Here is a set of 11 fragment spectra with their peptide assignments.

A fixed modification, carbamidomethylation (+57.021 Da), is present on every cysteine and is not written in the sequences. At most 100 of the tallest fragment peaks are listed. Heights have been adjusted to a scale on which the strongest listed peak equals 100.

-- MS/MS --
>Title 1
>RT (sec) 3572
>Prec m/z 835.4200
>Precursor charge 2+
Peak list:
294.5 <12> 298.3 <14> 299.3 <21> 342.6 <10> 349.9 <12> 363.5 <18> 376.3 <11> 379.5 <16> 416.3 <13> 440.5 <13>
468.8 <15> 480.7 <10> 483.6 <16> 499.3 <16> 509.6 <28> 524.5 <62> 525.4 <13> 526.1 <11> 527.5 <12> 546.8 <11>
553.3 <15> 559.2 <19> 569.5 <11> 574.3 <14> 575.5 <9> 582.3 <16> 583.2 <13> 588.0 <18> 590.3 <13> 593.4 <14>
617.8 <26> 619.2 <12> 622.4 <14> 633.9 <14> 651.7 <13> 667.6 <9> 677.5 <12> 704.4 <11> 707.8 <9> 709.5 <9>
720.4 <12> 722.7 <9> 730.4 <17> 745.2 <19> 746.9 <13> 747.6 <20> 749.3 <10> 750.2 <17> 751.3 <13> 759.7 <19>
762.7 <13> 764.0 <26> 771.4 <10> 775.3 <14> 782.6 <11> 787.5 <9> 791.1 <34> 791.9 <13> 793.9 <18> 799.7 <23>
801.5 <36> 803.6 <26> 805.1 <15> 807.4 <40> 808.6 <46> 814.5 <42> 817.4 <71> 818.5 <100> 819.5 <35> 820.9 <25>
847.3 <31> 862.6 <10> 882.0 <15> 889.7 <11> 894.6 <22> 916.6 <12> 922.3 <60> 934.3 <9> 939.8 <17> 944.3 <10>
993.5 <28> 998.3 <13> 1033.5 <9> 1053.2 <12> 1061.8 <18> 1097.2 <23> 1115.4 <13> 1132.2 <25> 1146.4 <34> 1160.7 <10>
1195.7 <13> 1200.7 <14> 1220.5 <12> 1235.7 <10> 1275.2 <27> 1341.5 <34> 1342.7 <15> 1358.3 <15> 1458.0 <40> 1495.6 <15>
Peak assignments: 524.5 [y4], 922.3 [y8], 807.4 [y7], 1458.0 [y13], 1146.4 [b11], 993.5 [y9], 730.4 [b7-H2O], 1195.7 [y11], 525.4 [y4 M+1], 590.3 [b5], 934.3 [b9]
Ranking:
#1 VIDFDSADALVETFK - 0.99
Modifications: none; Molecular formula: C76H116N16O26; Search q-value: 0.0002; Protein: NmrA-like domain-containing protein (BN1708_006575, A0A0G4MLK7); Species: Verticillium longisporum; Residues whose order the peaks leave open: V1-I2, D3-F4, L10-V11, E12-K15

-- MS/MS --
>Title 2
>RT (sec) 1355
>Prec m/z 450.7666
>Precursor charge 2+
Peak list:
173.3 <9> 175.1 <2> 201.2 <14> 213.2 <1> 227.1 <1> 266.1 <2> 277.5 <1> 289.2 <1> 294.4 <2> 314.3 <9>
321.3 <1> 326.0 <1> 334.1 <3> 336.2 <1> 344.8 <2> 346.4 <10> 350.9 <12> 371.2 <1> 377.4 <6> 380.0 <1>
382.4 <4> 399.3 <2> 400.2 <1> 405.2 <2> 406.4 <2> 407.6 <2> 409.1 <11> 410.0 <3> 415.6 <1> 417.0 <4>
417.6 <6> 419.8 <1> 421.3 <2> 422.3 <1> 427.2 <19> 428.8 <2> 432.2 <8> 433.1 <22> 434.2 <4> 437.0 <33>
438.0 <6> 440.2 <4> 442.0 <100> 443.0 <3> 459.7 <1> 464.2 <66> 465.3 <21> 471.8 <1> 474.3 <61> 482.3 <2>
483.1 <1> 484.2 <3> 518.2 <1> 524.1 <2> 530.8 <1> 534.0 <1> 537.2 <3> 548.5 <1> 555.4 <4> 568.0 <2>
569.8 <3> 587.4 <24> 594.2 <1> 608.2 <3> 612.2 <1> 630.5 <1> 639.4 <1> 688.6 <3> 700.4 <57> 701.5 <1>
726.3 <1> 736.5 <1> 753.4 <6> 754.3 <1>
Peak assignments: 442.0 [precursor-H2O++], 474.3 [y5], 700.4 [y7], 587.4 [y6], 427.2 [b4], 201.2 [b2], 350.9 [y7++], 346.4 [y3], 314.3 [b3], 173.3 [a2], 555.4 [b6], 701.5 [y7 M+1]
Ranking:
#1 TVLIGAGNR - 0.99
Modifications: none; Molecular formula: C38H69N13O12; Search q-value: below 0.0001; Residues whose order the peaks leave open: T1-V2, G5-A6, G7-R9

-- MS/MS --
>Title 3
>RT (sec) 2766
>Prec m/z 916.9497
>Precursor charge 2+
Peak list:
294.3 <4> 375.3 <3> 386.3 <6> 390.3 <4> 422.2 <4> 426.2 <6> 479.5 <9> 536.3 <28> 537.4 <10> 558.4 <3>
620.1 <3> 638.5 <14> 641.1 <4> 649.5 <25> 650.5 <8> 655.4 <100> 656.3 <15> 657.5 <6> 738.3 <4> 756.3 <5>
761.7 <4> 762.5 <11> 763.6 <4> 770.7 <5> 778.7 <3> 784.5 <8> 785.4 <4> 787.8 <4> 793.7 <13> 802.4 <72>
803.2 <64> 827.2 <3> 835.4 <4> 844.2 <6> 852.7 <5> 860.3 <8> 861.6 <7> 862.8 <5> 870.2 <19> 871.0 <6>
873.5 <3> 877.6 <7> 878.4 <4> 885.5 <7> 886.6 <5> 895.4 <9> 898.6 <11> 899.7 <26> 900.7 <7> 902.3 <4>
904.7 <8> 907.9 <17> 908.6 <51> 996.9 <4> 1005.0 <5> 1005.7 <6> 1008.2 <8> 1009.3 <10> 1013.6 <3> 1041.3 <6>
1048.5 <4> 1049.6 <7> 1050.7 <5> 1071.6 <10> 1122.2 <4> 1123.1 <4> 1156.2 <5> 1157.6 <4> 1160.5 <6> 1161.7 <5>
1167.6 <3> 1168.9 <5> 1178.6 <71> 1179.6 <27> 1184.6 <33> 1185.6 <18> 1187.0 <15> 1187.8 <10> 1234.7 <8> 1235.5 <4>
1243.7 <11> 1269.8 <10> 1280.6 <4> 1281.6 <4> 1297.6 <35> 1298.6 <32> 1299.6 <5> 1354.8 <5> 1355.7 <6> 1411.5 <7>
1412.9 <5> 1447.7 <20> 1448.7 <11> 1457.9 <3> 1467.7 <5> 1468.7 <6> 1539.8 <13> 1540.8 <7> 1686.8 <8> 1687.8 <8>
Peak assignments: 655.4 [b6], 802.4 [y15++], 1178.6 [y11], 1297.6 [b11], 1184.6 [b10], 1298.6 [b11 M+1], 536.3 [y6], 1179.6 [y11 M+1], 649.5 [y7], 1447.7 [y14], 1185.6 [b10 M+1], 907.9 [precursor-H2O++], 656.3 [b6 M+1], 638.5 [y12-H2O++ or b6-NH3], 1539.8 [b15], 1448.7 [y14 M+1], 762.5 [y8], 537.4 [y6 M+1], 1687.8 [b16 M+1], 650.5 [y7 M+1], 784.5 [b7], 1686.8 [b16], 1540.8 [b15 M+1], 885.5 [b8], 1049.6 [y10], 1468.7 [b14], 386.3 [b3], 1050.7 [y10 M+1], 1354.8 [b12], 756.3 [a7], 1280.6 [b11-NH3], 294.3 [y2], 763.6 [y8 M+1], 422.2 [y4], 785.4 [b7 M+1], 1167.6 [b10-NH3]
Ranking:
#1 NDRPGDETWIIGGGAFK - 0.99
Modifications: none; Molecular formula: C81H121N23O26; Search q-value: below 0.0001; Residues whose order the peaks leave open: N1-D2, P4-D6

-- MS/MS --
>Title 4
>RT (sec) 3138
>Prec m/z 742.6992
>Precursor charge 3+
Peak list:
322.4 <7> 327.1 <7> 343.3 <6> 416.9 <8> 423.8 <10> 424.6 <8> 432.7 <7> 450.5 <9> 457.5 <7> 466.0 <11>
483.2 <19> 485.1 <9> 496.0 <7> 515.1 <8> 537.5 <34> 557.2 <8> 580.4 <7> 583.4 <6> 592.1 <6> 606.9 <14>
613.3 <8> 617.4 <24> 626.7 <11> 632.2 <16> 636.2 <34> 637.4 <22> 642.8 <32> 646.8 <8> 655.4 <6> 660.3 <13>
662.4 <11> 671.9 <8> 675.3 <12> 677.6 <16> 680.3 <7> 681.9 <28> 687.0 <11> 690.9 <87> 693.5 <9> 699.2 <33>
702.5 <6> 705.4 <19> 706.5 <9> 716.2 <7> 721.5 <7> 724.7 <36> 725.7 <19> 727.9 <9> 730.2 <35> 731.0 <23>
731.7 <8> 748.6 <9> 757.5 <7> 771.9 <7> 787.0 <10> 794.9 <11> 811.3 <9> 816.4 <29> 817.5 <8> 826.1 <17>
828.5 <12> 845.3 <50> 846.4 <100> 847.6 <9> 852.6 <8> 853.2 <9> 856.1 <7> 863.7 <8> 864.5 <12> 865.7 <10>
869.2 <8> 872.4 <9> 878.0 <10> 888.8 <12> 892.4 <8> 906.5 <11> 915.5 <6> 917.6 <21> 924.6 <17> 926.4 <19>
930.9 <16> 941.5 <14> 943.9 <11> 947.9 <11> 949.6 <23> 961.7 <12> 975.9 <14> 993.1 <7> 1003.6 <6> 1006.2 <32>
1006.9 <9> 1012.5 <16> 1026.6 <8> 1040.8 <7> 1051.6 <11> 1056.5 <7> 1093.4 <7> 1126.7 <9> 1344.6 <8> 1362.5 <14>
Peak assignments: 846.4 [b9 or y7], 690.9 [b14++ or y12++], 845.3 [b17++], 537.5 [y4], 636.2 [y5], 681.9 [b14-H2O++ or y12-H2O++], 617.4 [y11++], 917.6 [y8], 828.5 [b9-H2O or y7-H2O], 423.8 [y7++ or b9++], 1026.6 [b20++], 322.4 [y2]
Ranking:
#1 TDGGPPASYFTTNAPIVSQFR - 0.90
Modifications: none; Molecular formula: C100H148N26O32; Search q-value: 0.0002; Protein: Carboxylic ester hydrolase (BN1708_010255, A0A0G4KPQ8); Species: Verticillium longisporum; Residues whose order the peaks leave open: T1-F10, T11-N13, A14-I16, S18-Q19

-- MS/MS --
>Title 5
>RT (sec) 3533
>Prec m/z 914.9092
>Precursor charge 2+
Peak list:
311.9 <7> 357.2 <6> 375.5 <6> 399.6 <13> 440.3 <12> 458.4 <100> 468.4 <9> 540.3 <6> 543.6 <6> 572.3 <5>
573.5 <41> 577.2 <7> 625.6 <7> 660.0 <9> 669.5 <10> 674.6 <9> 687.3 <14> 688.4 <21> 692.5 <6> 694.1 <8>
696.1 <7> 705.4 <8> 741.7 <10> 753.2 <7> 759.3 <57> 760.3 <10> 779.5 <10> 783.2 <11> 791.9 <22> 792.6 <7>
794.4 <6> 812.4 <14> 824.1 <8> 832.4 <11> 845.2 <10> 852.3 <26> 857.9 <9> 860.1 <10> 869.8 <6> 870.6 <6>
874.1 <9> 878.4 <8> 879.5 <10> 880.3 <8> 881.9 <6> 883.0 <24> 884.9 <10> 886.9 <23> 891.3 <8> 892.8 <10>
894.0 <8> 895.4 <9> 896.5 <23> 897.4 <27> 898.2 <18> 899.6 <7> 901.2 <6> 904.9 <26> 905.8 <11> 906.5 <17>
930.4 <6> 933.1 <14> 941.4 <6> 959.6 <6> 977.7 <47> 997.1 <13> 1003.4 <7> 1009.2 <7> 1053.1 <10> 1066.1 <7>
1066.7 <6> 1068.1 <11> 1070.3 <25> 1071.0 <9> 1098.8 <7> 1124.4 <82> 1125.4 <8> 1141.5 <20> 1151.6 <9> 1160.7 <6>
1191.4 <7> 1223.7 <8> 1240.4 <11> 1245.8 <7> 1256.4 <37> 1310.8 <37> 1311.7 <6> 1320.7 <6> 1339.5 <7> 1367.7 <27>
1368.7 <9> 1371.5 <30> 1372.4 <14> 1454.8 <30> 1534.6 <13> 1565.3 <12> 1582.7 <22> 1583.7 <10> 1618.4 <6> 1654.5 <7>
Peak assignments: 458.4 [y3], 1124.4 [y9], 759.3 [y6], 977.7 [y8], 573.5 [y4], 1256.4 [b11], 1310.8 [y10], 1371.5 [b12], 1454.8 [y12], 1367.7 [y11], 852.3 [b7], 1070.3 [b9], 1582.7 [y13], 791.9 [y13++], 688.4 [y5 or b6-NH3], 1141.5 [b10], 1372.4 [b12 M+1], 687.3 [b6-H2O], 440.3 [y3-H2O], 1583.7 [y13 M+1], 760.3 [y6 M+1], 1368.7 [y11 M+1], 705.4 [b6], 1125.4 [y9 M+1], 357.2 [b3-H2O], 1311.7 [y10 M+1], 959.6 [y8-H2O]
Ranking:
#1 VM[+15.9949]QSGWFAFADDPWR - 0.99
Modifications: oxidation on M2; Molecular formula: C85H113N21O23S; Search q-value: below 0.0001; Residues whose order the peaks leave open: V1-M2, A8-F9, P13-R15

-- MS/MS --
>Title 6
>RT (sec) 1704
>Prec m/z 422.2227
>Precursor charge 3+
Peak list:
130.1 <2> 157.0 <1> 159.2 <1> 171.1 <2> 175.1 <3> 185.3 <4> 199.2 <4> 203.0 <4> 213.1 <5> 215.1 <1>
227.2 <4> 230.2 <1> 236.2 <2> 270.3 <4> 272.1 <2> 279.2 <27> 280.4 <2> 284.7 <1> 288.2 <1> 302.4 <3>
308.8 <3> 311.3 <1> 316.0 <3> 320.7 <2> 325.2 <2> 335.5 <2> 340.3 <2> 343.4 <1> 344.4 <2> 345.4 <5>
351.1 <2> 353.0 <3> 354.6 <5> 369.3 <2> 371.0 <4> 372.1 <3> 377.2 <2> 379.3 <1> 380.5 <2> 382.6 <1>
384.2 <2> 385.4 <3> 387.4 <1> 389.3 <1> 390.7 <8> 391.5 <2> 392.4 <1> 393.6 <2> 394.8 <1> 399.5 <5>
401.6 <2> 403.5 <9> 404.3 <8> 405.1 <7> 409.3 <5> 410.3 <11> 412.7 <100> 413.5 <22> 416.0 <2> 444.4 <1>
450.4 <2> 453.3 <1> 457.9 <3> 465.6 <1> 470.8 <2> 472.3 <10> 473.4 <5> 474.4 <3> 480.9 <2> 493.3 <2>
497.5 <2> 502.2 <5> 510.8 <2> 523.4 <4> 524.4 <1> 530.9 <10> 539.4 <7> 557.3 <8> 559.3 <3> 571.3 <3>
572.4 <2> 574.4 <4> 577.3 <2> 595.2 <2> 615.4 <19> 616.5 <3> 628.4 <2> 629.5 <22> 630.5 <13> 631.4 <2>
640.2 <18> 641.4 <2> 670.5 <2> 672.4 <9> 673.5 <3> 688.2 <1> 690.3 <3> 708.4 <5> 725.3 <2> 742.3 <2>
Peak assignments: 279.2 [y5++], 530.9 [y10-H2O++], 403.5 [b8++], 557.3 [y5], 708.4 [b7], 175.1 [y1], 595.2 [b6]
Ranking:
#1 VSASYSLPTSPR - 0.90
Modifications: none; Molecular formula: C55H89N15O19; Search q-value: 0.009; Residues whose order the peaks leave open: V1-S6, T9-P11

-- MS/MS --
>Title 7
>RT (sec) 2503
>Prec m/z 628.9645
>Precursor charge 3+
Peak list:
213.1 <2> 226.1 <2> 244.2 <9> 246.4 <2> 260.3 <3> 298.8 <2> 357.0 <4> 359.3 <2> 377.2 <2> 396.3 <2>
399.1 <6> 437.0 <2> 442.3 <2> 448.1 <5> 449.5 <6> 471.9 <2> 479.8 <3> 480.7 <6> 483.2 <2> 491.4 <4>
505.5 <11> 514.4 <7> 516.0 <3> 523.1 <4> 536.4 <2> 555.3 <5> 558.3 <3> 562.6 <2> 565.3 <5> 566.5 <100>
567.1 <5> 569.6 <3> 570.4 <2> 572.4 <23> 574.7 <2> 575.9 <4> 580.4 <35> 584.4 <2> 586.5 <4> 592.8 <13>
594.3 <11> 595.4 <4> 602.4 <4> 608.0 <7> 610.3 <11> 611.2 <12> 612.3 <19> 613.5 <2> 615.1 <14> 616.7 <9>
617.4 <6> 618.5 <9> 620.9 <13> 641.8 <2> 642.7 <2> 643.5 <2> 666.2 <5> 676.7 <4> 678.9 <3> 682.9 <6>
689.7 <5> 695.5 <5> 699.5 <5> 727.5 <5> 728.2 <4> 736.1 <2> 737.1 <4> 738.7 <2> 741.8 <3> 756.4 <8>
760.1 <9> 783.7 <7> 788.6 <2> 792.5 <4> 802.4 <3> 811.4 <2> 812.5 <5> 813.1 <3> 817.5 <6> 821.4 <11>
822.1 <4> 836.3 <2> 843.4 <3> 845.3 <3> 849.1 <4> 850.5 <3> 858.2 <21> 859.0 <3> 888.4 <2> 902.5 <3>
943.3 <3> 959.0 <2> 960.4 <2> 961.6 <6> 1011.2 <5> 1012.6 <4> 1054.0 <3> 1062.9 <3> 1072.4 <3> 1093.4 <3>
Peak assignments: 858.2 [y15++], 611.2 [b6], 821.4 [b15++], 760.1 [y13++], 244.2 [y2], 756.4 [y7], 555.3 [y5], 359.3 [y3]
Ranking:
#1 GLPVEDACTWNSPVDPK - 0.90
Modifications: only the fixed ones; Molecular formula: C82H125N21O28S; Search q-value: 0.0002; Residues whose order the peaks leave open: G1-L2, P3-V4, E5-D6, A7-W10, N11-S12, P13-V14, P16-K17

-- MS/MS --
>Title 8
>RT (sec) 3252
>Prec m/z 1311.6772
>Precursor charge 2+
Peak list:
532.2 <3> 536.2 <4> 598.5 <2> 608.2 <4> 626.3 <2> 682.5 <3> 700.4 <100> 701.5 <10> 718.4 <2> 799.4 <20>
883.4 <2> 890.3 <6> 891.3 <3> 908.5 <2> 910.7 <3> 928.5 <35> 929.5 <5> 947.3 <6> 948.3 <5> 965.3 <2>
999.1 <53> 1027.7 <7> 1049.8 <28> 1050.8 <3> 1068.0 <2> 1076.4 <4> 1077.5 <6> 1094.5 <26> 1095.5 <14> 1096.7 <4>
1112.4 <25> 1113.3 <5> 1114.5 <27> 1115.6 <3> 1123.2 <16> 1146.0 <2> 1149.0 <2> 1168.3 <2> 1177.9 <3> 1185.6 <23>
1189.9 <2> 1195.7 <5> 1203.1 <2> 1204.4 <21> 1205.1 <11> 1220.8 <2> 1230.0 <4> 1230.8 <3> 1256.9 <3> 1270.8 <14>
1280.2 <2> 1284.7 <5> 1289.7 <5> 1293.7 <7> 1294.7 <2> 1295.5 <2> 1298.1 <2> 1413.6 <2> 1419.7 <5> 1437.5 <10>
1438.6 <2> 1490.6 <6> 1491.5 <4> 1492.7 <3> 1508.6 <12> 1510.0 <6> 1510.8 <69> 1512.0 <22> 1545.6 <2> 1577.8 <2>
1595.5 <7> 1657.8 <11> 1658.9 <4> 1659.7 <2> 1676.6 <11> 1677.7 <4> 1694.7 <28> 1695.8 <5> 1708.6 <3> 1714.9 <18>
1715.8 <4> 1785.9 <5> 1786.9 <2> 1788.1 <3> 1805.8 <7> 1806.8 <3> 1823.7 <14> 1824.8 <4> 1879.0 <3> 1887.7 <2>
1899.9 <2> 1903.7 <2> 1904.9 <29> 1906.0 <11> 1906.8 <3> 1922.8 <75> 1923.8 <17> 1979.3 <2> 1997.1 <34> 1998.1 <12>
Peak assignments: 700.4 [y7], 1922.8 [b18], 1510.8 [y15], 999.1 [y20++], 928.5 [y9], 1997.1 [y20], 1904.9 [b18-H2O], 1694.7 [b16], 1049.8 [y21++], 1114.5 [y11], 1094.5 [b10-H2O], 1112.4 [b10], 1185.6 [y12], 1512.0 [y15 M+1], 1204.4 [y23++], 799.4 [y8], 1714.9 [y17], 1923.8 [b18 M+1], 1123.2 [y22++], 1823.7 [b17], 1998.1 [y20 M+1], 1508.6 [b14], 1676.6 [b16-H2O], 1657.8 [y16], 1437.5 [b13], 701.5 [y7 M+1], 1805.8 [b17-H2O], 1027.7 [y10], 1490.6 [b14-H2O], 890.3 [b8-H2O], 947.3 [b9-H2O], 929.5 [y9 M+1], 1785.9 [y18], 1419.7 [b13-H2O], 1113.3 [b10 M+1], 1284.7 [y13], 1695.8 [b16 M+1], 608.2 [b5-H2O], 1715.8 [y17 M+1], 1658.9 [y16 M+1], 1824.8 [b17 M+1], 682.5 [y7-H2O], 532.2 [y5], 1115.6 [y11 M+1], 1899.9 [y19], 1577.8 [b15-H2O], 626.3 [b5], 1438.6 [b13 M+1], 908.5 [b8], 1413.6 [y14], 1786.9 [y18 M+1]
Ranking:
#1 TIYFTPNAGFPEVASVEVPAGQSIK - 0.99
Modifications: none; Molecular formula: C121H184N28O37; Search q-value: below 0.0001; Residues whose order the peaks leave open: T1-I2, P19-A20, G21-K25

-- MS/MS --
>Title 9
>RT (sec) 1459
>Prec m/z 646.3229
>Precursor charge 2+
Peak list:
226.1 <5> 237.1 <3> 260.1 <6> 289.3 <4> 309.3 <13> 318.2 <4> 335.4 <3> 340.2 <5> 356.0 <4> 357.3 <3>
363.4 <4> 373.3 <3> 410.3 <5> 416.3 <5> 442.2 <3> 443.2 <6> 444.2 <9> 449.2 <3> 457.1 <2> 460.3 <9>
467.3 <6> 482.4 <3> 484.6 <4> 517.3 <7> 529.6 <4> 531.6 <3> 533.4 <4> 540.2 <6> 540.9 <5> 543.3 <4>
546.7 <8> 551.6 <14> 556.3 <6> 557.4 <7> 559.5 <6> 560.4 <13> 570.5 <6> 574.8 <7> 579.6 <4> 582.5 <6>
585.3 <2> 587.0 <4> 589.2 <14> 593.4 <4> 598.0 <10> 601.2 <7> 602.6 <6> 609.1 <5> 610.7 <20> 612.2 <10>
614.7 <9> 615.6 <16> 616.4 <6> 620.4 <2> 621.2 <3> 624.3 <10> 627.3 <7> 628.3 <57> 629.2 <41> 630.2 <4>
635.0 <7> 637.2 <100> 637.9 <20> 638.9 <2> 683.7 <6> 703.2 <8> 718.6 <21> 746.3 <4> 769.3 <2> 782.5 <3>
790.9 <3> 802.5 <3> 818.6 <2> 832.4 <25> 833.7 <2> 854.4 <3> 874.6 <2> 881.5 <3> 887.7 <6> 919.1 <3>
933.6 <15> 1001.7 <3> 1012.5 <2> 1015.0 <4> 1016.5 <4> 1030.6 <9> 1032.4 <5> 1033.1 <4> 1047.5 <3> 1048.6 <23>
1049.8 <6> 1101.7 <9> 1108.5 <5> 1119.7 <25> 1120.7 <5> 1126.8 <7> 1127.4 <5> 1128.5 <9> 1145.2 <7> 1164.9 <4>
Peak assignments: 637.2 [precursor-H2O++], 832.4 [y7], 1119.7 [y10], 1048.6 [y9], 718.6 [y6], 933.6 [y8], 589.2 [y5], 551.6 [y10-H2O++], 560.4 [y10++], 460.3 [b5], 1128.5 [b11-NH3], 1030.6 [y9-H2O], 1101.7 [y10-H2O], 1049.8 [y9 M+1], 556.3 [b6-H2O], 1120.7 [y10 M+1], 1032.4 [b10], 373.3 [y3], 442.2 [b5-H2O]
Ranking:
#1 ATADTNESEILK - 0.99
Modifications: none; Molecular formula: C53H90N14O23; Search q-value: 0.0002; Protein: Putative redox protein fmp46 like (BN1723_004502, A0A0G4MYE3); Species: Verticillium longisporum; Residues whose order the peaks leave open: A1-T2, S8-E9, L11-K12

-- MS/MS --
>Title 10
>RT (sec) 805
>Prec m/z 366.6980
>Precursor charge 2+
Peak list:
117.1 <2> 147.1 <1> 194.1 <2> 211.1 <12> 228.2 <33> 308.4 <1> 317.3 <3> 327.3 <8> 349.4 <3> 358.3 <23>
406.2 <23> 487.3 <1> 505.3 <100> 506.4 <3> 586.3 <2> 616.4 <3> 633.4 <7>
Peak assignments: 505.3 [y5], 228.2 [b2], 406.2 [y4], 211.1 [b2-NH3], 327.3 [b3], 633.4 [y6], 317.3 [y6++], 506.4 [y5 M+1], 616.4 [y6-NH3], 349.4 [y3], 586.3 [b6], 487.3 [y5-H2O], 147.1 [y1]
Ranking:
#1 VQVGSDK - 0.99
Modifications: none; Molecular formula: C30H53N9O12; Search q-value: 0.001; Residues whose order the peaks leave open: S5-D6

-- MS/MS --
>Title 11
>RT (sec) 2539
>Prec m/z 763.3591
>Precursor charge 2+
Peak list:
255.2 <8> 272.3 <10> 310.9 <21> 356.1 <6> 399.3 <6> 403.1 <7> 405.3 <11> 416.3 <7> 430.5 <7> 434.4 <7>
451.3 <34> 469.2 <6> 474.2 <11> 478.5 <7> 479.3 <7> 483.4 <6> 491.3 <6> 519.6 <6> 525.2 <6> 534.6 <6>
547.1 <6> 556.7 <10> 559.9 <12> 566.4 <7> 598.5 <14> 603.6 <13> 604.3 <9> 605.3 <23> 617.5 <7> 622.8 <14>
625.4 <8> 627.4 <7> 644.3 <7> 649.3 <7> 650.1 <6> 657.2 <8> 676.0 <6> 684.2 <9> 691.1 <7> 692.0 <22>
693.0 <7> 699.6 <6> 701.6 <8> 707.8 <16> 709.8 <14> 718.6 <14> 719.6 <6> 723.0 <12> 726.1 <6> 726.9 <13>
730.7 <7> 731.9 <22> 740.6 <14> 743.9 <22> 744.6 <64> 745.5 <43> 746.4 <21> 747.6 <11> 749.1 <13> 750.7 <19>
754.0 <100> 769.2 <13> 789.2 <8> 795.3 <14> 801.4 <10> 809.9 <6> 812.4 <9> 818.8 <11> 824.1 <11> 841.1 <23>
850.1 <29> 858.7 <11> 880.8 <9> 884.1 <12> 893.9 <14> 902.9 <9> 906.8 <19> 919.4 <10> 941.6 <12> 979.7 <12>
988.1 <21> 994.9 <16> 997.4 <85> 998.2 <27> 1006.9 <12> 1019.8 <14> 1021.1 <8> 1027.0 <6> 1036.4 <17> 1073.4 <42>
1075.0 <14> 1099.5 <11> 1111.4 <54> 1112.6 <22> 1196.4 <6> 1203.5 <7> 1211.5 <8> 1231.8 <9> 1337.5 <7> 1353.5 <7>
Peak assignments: 754.0 [precursor-H2O++], 997.4 [y8], 1111.4 [y9], 451.3 [y3], 998.2 [y8 M+1], 769.2 [y6-NH3], 1337.5 [y11]
Ranking:
#1 MGIINPNYGDEFR - 0.98
Modifications: none; Molecular formula: C67H100N18O21S; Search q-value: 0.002; Residues whose order the peaks leave open: M1-G2, P6-D10, E11-R13

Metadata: This sample is of Verticillium longisporum origin. Conditions of this sample: strain: Vl43; material: culture supernatant (exoproteome); medium: simulated xylem medium; time: 4 days in test medium after 4 days pre-culture. Enzyme: trypsin. The spectra come from LTQ Orbitrap Velos, and fragmentation was by CID. Fragments were measured at unit resolution, so match them within 0.5 m/z.